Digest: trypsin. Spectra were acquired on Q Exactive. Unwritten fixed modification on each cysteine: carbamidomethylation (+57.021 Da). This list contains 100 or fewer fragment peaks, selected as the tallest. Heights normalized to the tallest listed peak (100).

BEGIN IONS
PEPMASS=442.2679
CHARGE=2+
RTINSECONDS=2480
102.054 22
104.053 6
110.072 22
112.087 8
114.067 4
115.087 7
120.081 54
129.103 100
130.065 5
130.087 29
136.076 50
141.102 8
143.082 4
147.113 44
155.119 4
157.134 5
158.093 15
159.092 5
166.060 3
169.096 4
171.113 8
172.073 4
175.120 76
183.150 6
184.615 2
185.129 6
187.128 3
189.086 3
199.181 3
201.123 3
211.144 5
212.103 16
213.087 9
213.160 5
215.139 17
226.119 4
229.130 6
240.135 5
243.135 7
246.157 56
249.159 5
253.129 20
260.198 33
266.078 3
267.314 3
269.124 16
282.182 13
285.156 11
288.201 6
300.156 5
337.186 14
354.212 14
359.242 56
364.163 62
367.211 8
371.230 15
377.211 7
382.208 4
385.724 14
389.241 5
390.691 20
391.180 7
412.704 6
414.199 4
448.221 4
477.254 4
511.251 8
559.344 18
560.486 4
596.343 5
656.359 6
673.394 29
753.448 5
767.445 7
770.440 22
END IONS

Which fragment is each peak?
ion	m/z
y1+	147.11
y2+	260.20
y3+	389.24
y5+	559.34
y6+	673.39
y7+	770.44
y7++	385.72
b2+	211.14
b4+	382.21
y1-H2O+	129.10
y1-NH3+	130.09
y3-H2O+	371.23
y6-NH3+	656.36
y7-NH3++	377.21
a2+	183.15
a4+	354.21
int PNG	269.12
int NGL	285.16
int GLE	300.16
int NGLE	414.20
int PNGLE	511.25
immonium E	102.05

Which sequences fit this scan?
LPNGLELK - confident

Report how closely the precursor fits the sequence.
The deviation from the calculated m/z of 442.2660 is +4.3 ppm.